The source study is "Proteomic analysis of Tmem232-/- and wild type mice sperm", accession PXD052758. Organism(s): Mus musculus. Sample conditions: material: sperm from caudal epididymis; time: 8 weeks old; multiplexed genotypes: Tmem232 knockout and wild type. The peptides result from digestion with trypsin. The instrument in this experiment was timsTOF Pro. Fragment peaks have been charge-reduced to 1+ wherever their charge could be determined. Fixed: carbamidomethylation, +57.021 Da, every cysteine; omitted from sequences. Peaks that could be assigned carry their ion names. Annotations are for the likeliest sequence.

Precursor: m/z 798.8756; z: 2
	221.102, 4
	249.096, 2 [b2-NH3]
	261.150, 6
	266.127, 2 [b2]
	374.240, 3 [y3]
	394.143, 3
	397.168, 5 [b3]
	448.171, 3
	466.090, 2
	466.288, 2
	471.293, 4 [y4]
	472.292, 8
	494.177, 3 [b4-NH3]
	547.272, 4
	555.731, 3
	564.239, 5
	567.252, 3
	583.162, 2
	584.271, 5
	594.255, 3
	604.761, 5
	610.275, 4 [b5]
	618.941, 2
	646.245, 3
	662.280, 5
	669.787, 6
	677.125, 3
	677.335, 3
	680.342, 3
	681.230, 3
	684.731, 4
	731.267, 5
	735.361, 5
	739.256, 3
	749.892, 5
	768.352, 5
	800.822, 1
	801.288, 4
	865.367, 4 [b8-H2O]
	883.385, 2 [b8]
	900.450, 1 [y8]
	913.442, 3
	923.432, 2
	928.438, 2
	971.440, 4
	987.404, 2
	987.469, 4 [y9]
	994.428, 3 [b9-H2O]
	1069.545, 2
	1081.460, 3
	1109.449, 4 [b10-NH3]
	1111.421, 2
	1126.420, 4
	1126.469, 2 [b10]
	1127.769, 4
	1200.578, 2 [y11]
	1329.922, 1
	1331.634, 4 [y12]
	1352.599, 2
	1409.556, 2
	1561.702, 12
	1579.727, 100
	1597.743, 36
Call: QHMNVSGEENPLNK
P(correct): 90%
PTMs: none
Formula: C65H105N21O24S
Calculated mass: 1595.7362 Da
Explained intensity: 14%
Cleavages seen: 7 of 13
Source protein: Aminopeptidase B (Rnpep, Q8VCT3)
Organism: Mus musculus
Precursor neutral mass: 1595.737 Da
Order taken from the database: Q1-H2, N4-V5, G7-E8, E9-N10, L12-K14